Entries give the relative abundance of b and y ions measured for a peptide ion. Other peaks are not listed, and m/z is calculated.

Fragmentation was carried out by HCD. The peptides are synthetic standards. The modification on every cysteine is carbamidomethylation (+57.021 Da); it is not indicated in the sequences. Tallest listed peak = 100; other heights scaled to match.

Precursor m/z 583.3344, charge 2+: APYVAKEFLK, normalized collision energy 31
Masse 147.113 Int. 18 [y1]
Masse 169.097 Int. 30 [b2]
Masse 260.197 Int. 6 [y2]
Masse 332.160 Int. 25 [b3]
Masse 407.265 Int. 9 [y3]
Masse 417.758 Int. 3 [y7^2+]
Masse 431.229 Int. 13 [b4]
Masse 499.289 Int. 20 [y8^2+]
Masse 502.266 Int. 5 [b5]
Masse 536.308 Int. 10 [y4]
Masse 547.816 Int. 100 [y9^2+]
Masse 630.361 Int. 1 [b6]
Masse 664.403 Int. 15 [y5]
Masse 735.440 Int. 55 [y6]
Masse 759.404 Int. 4 [b7]
Masse 834.508 Int. 51 [y7]
Masse 906.472 Int. 6 [b8]
Masse 997.572 Int. 49 [y8]
Masse 1019.556 Int. 6 [b9]
Masse 1094.625 Int. 4 [y9]

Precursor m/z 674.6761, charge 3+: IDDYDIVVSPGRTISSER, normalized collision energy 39
Masse 175.119 Int. 92 [y1]
Masse 229.118 Int. 60 [b2]
Masse 304.162 Int. 6 [y2]
Masse 344.145 Int. 43 [b3]
Masse 478.226 Int. 8 [y4]
Masse 501.770 Int. 26 [y9^2+]
Masse 507.209 Int. 11 [b4]
Masse 545.286 Int. 39 [y10^2+]
Masse 591.310 Int. 9 [y5]
Masse 594.820 Int. 51 [y11^2+]
Masse 622.235 Int. 19 [b5]
Masse 644.354 Int. 87 [y12^2+]
Masse 692.357 Int. 22 [y6]
Masse 700.896 Int. 100 [y13^2+]
Masse 758.410 Int. 58 [y14^2+]
Masse 839.942 Int. 46 [y15^2+]
Masse 897.455 Int. 39 [y16^2+]
Masse 933.456 Int. 4 [b8]
Masse 954.969 Int. 36 [y17^2+]
Masse 1002.533 Int. 6 [y9]
Masse 1089.565 Int. 7 [y10]

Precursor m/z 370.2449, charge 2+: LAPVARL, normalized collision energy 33
Masse 185.128 Int. 16 [b2]
Masse 278.184 Int. 51 [y5^2+]
Masse 288.203 Int. 6 [y2]
Masse 359.240 Int. 62 [y3]
Masse 458.309 Int. 100 [y4]
Masse 555.361 Int. 85 [y5]
Masse 626.398 Int. 11 [y6]

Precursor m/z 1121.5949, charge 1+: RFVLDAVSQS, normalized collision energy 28
Masse 403.245 Int. 2 [b3]
Masse 516.329 Int. 5 [b4]
Masse 631.356 Int. 100 [b5]
Masse 702.393 Int. 4 [b6]
Masse 801.462 Int. 3 [b7]
Masse 888.494 Int. 4 [b8]
Masse 1016.552 Int. 15 [b9]

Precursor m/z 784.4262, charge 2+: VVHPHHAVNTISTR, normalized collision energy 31
Masse 175.119 Int. 3 [y1]
Masse 336.203 Int. 58 [b3]
Masse 499.773 Int. 16 [y9^2+]
Masse 568.302 Int. 21 [y10^2+]
Masse 570.315 Int. 3 [b5]
Masse 616.828 Int. 35 [y11^2+]
Masse 685.358 Int. 9 [y12^2+]
Masse 691.373 Int. 4 [y6]
Masse 734.892 Int. 4 [y13^2+]
Masse 790.442 Int. 9 [y7]
Masse 861.479 Int. 33 [y8]
Masse 998.538 Int. 52 [y9]
Masse 1135.597 Int. 21 [y10]
Masse 1232.649 Int. 100 [y11]

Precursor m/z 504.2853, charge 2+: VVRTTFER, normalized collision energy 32
Masse 175.119 Int. 100 [y1]
Masse 199.144 Int. 18 [b2]
Masse 304.162 Int. 4 [y2]
Masse 355.245 Int. 17 [b3]
Masse 405.217 Int. 14 [y6^2+]
Masse 451.230 Int. 5 [y3]
Masse 454.751 Int. 10 [y7^2+]
Masse 456.293 Int. 3 [b4]
Masse 552.278 Int. 14 [y4]
Masse 557.341 Int. 12 [b5]
Masse 653.325 Int. 47 [y5]
Masse 704.409 Int. 22 [b6]
Masse 809.426 Int. 1 [y6]
Masse 833.452 Int. 64 [b7]

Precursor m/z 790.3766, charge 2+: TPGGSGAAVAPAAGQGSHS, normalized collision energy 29
Masse 199.108 Int. 8 [b2]
Masse 243.109 Int. 15 [y2]
Masse 256.129 Int. 5 [b3]
Masse 313.151 Int. 8 [b4]
Masse 330.141 Int. 7 [y3]
Masse 387.162 Int. 12 [y4]
Masse 400.183 Int. 10 [b5]
Masse 457.204 Int. 3 [b6]
Masse 515.221 Int. 3 [y5]
Masse 528.241 Int. 17 [b7]
Masse 572.242 Int. 19 [y6]
Masse 599.278 Int. 25 [b8]
Masse 643.279 Int. 14 [y7]
Masse 698.347 Int. 29 [b9]
Masse 714.317 Int. 7 [y8]
Masse 737.855 Int. 8 [b18^2+]
Masse 739.853 Int. 31 [y18^2+]
Masse 769.384 Int. 24 [b10]
Masse 811.369 Int. 100 [y9]
Masse 882.406 Int. 68 [y10]
Masse 937.474 Int. 2 [b12]
Masse 981.475 Int. 24 [y11]
Masse 1008.511 Int. 2 [b13]
Masse 1052.512 Int. 24 [y12]
Masse 1123.549 Int. 5 [y13]
Masse 1180.571 Int. 10 [y14]
Masse 1267.603 Int. 5 [y15]
Masse 1324.624 Int. 2 [y16]
Masse 1381.646 Int. 7 [y17]